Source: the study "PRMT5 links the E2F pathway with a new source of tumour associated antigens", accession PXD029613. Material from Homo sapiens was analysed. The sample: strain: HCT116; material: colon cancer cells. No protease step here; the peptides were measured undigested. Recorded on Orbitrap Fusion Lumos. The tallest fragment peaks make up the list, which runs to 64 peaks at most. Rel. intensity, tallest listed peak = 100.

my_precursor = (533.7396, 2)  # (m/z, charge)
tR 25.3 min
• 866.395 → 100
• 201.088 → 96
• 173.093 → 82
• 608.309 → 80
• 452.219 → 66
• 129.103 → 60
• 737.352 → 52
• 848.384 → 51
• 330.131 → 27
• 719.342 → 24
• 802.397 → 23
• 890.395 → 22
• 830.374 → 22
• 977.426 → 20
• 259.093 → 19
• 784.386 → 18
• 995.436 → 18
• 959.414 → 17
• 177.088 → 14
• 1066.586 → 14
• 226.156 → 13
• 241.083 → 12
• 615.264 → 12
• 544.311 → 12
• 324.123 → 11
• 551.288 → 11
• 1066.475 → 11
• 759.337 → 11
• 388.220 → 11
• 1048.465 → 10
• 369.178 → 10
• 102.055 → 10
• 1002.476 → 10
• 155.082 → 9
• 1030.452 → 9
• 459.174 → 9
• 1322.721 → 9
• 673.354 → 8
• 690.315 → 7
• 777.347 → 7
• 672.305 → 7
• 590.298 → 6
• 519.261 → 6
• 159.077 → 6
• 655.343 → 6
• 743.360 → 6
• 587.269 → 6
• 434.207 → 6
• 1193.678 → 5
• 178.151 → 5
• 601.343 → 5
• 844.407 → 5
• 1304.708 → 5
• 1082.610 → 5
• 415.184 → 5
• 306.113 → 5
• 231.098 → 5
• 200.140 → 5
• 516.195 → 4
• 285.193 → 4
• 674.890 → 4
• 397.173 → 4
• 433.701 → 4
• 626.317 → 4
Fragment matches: Imm-E at 102.055, y2-H2O at 159.077, a2 at 173.093, y2 at 177.088, b2 at 201.088, internal EE-CO at 231.098, internal EE-H2O at 241.083, internal EE at 259.093, internal GVK at 285.193, y3-H2O at 306.113, y3 at 324.123, b3 at 330.131, y7++ at 369.178, y4-CH4SO at 388.220, internal EEGV at 415.184, y8++ at 433.701, y4-H2O at 434.207, y4 at 452.219, b4 at 459.174, b5 at 516.195, y6-CH4SO at 544.311, y5 at 551.288, a6 at 587.269, y6-H2O at 590.298, y6 at 608.309, b6 at 615.264, y7-CH4SO at 673.354, y7-H2O at 719.342, y7 at 737.352, b7 at 743.360, y8-CH4SO at 802.397, y8-H2O at 848.384, y8 at 866.395, b8 at 890.395, b9-H2O at 959.414, b9 at 977.426, y9 at 995.436, precursor at 1066.475
Interpretation: AEEEGVKM[Oxidation]SA
How sure: 99%
Calculated monoisotopic mass: 1065.4648 Da
Precursor mass error: -0.2 ppm
Backbone bonds with an ion: 9 of 9
Species: Homo sapiens
Neutral mass: 1065.465 Da
Residues the ladder does not order: none